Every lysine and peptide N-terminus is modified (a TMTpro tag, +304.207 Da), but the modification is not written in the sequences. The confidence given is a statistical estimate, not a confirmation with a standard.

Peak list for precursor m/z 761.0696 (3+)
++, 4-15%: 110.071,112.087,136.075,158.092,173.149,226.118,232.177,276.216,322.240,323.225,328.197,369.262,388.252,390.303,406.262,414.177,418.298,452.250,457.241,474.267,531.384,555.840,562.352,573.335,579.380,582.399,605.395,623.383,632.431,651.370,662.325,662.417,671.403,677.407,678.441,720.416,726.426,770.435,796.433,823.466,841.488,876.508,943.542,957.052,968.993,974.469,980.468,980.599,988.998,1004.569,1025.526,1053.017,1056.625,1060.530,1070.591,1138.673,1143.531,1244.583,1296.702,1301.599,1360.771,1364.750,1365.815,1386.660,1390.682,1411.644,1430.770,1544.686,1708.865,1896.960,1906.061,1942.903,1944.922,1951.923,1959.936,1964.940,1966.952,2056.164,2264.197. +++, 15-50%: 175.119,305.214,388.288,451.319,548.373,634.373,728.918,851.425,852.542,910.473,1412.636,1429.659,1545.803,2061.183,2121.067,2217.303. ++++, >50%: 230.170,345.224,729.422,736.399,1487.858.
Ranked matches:
* KDQGTYEDYVEGLR (very high, 99%)
Modified residues: only the fixed ones; Formula: C88[13C]14H159N21[15N]4O33; Cleavages seen: 12 of 13; Protein: Myosin light polypeptide 6 (Myl6, Q60605); Neutral mass: 2280.187 Da
Ion assignments: 112.09 immonium R-NH3, 136.08 immonium Y, 158.09 y1-NH3, 175.12 y1, 305.21 whole tag, 328.20 y3-NH3, 345.22 y3, 369.26 b1++, 457.24 y4-NH3, 474.27 y4, 573.34 y5, 651.37 b6++, 736.40 y6, 851.43 y7, 852.54 b2, 968.99 b11++, 980.47 y8, 980.60 b3, 989.00 b12-NH3++, 1138.67 b5, 1143.53 y9, 1244.58 y10, 1301.60 y11, 1411.64 y12-H2O, 1412.64 y12-NH3, 1429.66 y12, 1430.77 b7, 1544.69 y13, 1545.80 b8, 1708.87 b9

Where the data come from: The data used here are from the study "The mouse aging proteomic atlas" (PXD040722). organism=Mus musculus. Sample conditions: strain: C57BL/6J; genotype: wild type; mixed in run: ages 6, 15, 24 and 30 months. Protein cleavage by trypsin. MS instrument: Orbitrap Fusion Lumos.